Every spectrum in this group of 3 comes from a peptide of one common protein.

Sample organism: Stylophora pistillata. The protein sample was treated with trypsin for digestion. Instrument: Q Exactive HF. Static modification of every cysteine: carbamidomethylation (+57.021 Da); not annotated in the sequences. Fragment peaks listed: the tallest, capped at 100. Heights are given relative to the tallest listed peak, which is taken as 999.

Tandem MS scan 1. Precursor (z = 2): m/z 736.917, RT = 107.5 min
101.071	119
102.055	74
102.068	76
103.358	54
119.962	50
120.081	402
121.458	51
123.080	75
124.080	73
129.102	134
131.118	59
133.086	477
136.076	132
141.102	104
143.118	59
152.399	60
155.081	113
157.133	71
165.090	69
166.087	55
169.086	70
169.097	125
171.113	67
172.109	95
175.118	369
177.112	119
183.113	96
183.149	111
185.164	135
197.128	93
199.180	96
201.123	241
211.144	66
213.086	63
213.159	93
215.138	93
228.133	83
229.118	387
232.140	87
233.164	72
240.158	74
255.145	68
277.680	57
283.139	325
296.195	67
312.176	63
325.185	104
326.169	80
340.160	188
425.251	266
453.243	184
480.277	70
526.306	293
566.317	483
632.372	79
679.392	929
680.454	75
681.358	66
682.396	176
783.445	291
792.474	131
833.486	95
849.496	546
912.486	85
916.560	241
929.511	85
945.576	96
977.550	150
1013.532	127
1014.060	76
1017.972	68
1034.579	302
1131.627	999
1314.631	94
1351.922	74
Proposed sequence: IDIPGQGLPFFLR - near certain, 99%
Ions assigned: 101.071 (Q immonium) | 120.081 (F immonium) | 143.118 (internal GL-28) | 155.081 (internal PG) | 171.113 (internal GL) | 175.118 (y1) | 183.149 (internal IP-28) | 201.123 (a2) | 211.144 (internal IP) | 229.118 (b2) | 283.139 (internal PGQ) | 326.169 (internal DIP) | 340.160 (internal PGQG) | 425.251 (y7^2+) | 453.243 (internal PGQGL) | 566.317 (y10^2+) | 679.392 (y5) | 681.358 (b7) | 792.474 (y6) | 849.496 (y7) | 977.550 (y8) | 1034.579 (y9) | 1131.627 (y10)

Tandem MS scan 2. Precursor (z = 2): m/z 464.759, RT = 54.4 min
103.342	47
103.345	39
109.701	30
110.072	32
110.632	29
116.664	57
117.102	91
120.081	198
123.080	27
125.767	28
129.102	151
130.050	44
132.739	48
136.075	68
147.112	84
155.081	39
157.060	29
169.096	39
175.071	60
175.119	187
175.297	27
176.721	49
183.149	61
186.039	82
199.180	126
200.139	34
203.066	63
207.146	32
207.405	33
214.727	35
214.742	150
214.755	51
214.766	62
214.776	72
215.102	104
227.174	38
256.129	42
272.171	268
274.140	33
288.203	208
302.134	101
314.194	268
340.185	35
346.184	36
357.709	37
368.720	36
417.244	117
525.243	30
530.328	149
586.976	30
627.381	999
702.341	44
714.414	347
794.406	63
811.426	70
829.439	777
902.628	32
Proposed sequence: VN[+0.9840]SPLELR - near certain, 99%
Ions assigned: 175.071 (internal N[+0.9840]S-28) | 175.119 (y1) | 203.066 (internal N[+0.9840]S) | 215.102 (b2) | 274.140 (a3) | 288.203 (y2) | 302.134 (b3) | 314.194 (y5^2+) | 340.185 (internal PLE) | 357.709 (y6^2+) | 417.244 (y3) | 530.328 (y4) | 627.381 (y5) | 714.414 (y6) | 811.426 (y7-18) | 829.439 (y7)

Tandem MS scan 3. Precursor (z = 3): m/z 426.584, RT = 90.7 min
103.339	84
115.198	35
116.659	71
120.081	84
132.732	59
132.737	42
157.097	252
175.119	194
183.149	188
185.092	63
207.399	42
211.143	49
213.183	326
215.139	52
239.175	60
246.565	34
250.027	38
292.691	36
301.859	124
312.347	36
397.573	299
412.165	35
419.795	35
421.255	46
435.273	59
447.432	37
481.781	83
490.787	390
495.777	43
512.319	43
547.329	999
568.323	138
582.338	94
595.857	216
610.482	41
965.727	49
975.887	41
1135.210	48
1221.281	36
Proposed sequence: SPLELRFFIR - near certain, 99%
Ions assigned: 120.081 (F immonium) | 157.097 (a2) | 175.119 (y1) | 183.149 (internal PL-28) | 185.092 (b2) | 211.143 (internal PL) | 397.573 (y9^3+) | 435.273 (y3) | 481.781 (y7-18^2+) | 490.787 (y7^2+) | 495.777 (b8^2+) | 512.319 (internal LELR) | 547.329 (y8^2+) | 582.338 (y4) | 595.857 (y9^2+)

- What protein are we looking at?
  Mucin-4 (MUC4, A0A2B4RR96).